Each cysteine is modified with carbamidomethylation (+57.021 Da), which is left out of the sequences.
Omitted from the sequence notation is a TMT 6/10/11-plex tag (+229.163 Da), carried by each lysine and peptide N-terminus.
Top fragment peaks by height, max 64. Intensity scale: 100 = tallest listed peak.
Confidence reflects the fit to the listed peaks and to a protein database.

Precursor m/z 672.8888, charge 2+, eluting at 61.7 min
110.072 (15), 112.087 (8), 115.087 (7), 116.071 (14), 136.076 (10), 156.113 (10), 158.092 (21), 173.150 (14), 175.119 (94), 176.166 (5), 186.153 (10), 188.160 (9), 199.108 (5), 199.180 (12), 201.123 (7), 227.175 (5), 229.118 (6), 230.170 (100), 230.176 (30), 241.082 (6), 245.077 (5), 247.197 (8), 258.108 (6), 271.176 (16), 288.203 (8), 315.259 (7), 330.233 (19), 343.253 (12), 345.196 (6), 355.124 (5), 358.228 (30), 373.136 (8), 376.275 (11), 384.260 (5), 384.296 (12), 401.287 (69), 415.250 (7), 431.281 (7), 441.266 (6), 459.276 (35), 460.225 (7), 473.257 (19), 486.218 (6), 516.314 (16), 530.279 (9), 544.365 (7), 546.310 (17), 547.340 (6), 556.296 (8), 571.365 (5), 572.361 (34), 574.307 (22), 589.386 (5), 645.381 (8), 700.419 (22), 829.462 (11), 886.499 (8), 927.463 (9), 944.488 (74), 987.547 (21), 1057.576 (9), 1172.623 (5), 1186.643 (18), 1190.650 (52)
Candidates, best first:
#1 QTLQEDLLR [99%]
Chemical formula: C55[13C]4H102N15[15N]O19 | Theoretical neutral mass: 1343.7612 Da | Backbone bonds with an ion: 8 of 8 | Order taken from the database: none
Ion assignments: 112.087 R-NH3 immonium, 158.092 y1-NH3, 175.119 y1, 199.180 int LL-CO, 201.123 int DL-CO, 227.175 int LL, 229.118 int DL, 230.170 tag ion, 245.077 int ED, 258.108 int QE, 271.176 y2-NH3, 288.203 y2, 330.233 a1, 355.124 int QED-H2O, 358.228 b1, 373.136 int QED, 384.260 y3-NH3, 401.287 y3, 431.281 a2, 441.266 b2-H2O, 459.276 b2, 486.218 int LQED, 516.314 y4, 544.365 a3, 572.361 b3, 700.419 b4, 829.462 b5, 886.499 y7, 927.463 b6-NH3, 944.488 b6, 987.547 y8, 1057.576 b7

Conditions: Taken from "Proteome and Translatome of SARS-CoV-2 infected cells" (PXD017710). Sample organism: Homo sapiens. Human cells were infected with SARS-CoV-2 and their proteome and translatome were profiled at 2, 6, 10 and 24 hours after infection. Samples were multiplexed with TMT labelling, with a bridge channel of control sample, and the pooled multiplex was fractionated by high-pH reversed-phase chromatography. Sample details: run type: fraction series; material: cells; fraction: 3. Digestion of the proteins employed trypsin. Tandem mass spectra were obtained on Q Exactive HF by means of HCD fragmentation.